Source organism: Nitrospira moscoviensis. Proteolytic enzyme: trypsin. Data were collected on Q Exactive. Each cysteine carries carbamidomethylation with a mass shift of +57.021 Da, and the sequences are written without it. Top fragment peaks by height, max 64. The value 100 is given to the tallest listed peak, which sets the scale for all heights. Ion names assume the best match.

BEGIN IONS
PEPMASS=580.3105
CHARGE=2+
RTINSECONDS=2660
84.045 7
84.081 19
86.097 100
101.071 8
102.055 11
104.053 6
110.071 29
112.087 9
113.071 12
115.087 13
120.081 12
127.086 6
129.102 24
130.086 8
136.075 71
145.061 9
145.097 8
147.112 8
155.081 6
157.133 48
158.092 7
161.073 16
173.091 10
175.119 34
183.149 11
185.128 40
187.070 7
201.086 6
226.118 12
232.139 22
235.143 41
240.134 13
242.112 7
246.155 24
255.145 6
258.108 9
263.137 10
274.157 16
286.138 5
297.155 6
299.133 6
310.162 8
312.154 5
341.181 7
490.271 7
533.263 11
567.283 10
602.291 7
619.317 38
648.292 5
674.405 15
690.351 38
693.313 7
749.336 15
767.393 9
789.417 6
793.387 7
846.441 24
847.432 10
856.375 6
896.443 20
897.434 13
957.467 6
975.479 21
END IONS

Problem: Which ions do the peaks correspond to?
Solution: {"84.045": "immonium E-H2O", "86.097": "immonium L/I", "102.055": "immonium E", "112.087": "immonium R-NH3", "120.081": "immonium F", "157.133": "a2", "158.092": "y1-NH3", "173.091": "int AE-CO", "175.119": "y1", "185.128": "b2", "187.070": "int EG", "201.086": "int AE", "246.155": "y2", "258.108": "int AEG", "286.138": "int EGV", "310.162": "y5++", "602.291": "y5-NH3", "619.317": "y5", "690.351": "y6", "789.417": "y7", "846.441": "y8", "896.443": "b9-H2O", "957.467": "y9-H2O", "975.479": "y9"}

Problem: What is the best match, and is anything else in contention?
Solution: LAEGVAPFEAR, good